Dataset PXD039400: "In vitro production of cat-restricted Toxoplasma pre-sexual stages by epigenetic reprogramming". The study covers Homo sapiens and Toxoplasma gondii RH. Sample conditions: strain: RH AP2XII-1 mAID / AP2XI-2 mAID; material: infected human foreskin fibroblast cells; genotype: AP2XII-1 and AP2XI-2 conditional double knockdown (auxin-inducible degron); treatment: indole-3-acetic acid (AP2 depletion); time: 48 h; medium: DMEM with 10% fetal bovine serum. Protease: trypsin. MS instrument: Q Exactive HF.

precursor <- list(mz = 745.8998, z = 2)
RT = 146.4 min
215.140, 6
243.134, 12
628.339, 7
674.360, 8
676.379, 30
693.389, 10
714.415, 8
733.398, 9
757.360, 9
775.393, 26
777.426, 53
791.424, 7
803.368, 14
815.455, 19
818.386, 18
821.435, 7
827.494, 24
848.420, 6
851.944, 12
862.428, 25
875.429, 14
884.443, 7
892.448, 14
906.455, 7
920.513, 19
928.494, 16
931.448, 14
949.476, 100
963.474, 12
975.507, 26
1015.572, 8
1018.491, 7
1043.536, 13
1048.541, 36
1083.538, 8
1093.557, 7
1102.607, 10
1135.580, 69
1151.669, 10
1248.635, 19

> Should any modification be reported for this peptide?
Negative.

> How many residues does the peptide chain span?
Residue count: 14.

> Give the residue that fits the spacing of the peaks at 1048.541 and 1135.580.
Peak-to-peak difference 87.039; matches serine (S), residue mass 87.032.

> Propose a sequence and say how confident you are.
LELSVGDTPGVTFR (0.99)

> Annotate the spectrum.
* 215.140 = a2
* 243.134 = b2
* 676.379 = y6
* 777.426 = y7
* 875.429 = y8-NH3
* 892.448 = y8
* 949.476 = y9
* 1048.541 = y10
* 1135.580 = y11

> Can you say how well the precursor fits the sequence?
Referenced to the computed m/z of 745.8961, the error is +5.0 ppm.

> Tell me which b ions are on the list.
b2.

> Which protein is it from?
SRS17 (BN1205_010670, A0A125YQN3, Toxoplasma gondii), residues 94 to 107.